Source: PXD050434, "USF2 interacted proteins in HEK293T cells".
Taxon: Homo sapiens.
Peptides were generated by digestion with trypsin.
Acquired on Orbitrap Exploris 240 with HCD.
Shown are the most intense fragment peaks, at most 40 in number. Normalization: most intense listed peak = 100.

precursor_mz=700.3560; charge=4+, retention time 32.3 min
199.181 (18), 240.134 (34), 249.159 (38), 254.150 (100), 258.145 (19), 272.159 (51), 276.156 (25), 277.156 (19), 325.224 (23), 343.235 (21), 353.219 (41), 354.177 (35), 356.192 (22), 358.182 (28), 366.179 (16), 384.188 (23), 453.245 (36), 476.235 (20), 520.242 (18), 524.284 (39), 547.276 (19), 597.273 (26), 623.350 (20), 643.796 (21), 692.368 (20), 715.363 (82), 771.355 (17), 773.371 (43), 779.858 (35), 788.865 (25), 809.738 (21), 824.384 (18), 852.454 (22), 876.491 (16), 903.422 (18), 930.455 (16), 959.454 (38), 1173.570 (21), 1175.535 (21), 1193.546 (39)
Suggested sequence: none found
Observed mass: 2797.395 Da